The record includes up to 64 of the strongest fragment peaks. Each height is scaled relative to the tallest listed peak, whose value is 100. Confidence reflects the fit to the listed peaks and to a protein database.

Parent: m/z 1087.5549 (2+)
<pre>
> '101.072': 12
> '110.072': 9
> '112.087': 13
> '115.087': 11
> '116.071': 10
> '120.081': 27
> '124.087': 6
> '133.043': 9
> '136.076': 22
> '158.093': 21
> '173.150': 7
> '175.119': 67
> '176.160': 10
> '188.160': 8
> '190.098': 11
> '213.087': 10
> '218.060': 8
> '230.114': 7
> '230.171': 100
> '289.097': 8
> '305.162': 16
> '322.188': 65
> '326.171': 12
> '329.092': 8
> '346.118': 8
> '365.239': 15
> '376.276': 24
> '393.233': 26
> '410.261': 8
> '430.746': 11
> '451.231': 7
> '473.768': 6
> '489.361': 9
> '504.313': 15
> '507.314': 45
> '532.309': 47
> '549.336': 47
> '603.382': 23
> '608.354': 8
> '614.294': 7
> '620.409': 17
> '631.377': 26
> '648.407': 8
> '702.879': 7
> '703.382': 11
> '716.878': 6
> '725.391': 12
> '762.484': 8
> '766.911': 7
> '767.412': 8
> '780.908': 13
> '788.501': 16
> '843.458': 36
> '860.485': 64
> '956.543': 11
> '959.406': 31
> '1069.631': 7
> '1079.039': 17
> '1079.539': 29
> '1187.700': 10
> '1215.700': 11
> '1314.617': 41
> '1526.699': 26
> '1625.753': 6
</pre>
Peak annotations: {"175.119": "y1 +R", "322.188": "y2 +F", "451.231": "y3 +E", "614.294": "y4 +Y", "959.406": "y7 +GC[+57.0215]Q", "1314.617": "y10 +LLE", "1526.699": "y12 +PD", "1625.753": "y13 +V", "393.233": "b1 +[+229.1629]-Y", "549.336": "b2 +R", "648.407": "b3 +V", "860.485": "b5 +PD", "1215.700": "b8 +LLE", "608.354": "b8^2+", "716.878": "b10^2+ +GC[+57.0215]", "780.908": "b11^2+ +Q", "158.093": "y1-NH3", "305.162": "y2-NH3", "532.309": "b2-NH3", "631.377": "b3-NH3", "843.458": "b5-NH3", "956.543": "b6-NH3", "1069.631": "b7-NH3", "365.239": "a1", "620.409": "a3", "1187.700": "a8", "1079.039": "prec-NH3^2+", "213.087": "int PD", "218.060": "int GC[+57.0215]", "289.097": "int C[+57.0215]Q", "326.171": "int PDL", "346.118": "int GC[+57.0215]Q", "101.072": "Q immonium", "112.087": "R-NH3 immonium", "120.081": "F immonium", "133.043": "C(cam) immonium", "136.076": "Y immonium", "230.171": "intact tag", "1079.539": "prec-NH3^2+ M+1"}
Rank 1: [+229.1629]-YRVPDLLEGC[+57.0215]QYEFR [confident]
PTMs: a TMT 6/10/11-plex tag on the N-terminus and carbamidomethylation on C10; Elemental formula: C95[13C]4H149N24[15N]O28S; Share of listed intensity explained: 76%; Backbone bonds with an ion: 10 of 14; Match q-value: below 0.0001; Source protein: Titin (Ttn, A2ASS6); Position in protein: 18860-18874

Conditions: The analysed material came from Mus musculus. The protein sample was treated with trypsin for digestion. Acquired on Q Exactive HF.